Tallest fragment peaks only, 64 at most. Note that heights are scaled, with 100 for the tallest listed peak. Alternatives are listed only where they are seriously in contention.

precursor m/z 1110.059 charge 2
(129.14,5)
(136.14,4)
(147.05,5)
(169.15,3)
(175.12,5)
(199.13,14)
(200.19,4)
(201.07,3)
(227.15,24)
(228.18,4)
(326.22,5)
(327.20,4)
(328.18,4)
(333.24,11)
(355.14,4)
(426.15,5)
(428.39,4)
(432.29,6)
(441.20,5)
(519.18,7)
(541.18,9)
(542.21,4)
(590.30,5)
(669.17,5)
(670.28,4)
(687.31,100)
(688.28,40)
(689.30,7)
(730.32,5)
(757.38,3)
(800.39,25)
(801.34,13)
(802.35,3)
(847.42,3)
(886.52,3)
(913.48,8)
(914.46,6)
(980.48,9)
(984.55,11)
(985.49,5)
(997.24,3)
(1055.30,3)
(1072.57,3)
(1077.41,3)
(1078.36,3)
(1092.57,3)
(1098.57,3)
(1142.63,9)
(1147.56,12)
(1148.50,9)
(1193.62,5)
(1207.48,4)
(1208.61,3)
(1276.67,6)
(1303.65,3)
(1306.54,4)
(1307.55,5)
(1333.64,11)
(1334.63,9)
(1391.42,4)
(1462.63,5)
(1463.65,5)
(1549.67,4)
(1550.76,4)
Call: LLVDNN(deam)SEGEYAIIPASVADK, tentative, 60% or LLVDN(deam)NSEGEYAIIPASVADK, tentative, 40%
Positional isomers that this scan does not fully resolve.
Fragment assignments, taking the likeliest candidate: 147.05 [y1]; 333.24 [y3]; 432.29 [y4]; 519.18 [y5]; 590.30 [y6]; 687.31 [y7]; 800.39 [y8]; 913.48 [y9]; 984.55 [y10]; 1147.56 [y11]; 1276.67 [y12]; 1333.64 [y13]; 1462.63 [y14]; 1549.67 [y15]; 227.15 [b2]; 326.22 [b3]; 441.20 [b4]; 757.38 [b7]; 1072.57 [b10]; 1306.54 [b12]; 129.14 [y1-H2O]; 199.13 [a2]; 1207.48 [a11]; 136.14 [Imm-Y]; 688.28 [y7 isotope]; 801.34 [y8 isotope]; 985.49 [y10 isotope]; 1148.50 [y11 isotope]; 1334.63 [y13 isotope]; 1463.65 [y14 isotope]; 1550.76 [y15 isotope]

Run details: Protease used: trypsin. Instrument = Orbitrap Fusion; fragmentation = HCD. Low-resolution MS/MS; allow 0.5 m/z on fragment masses.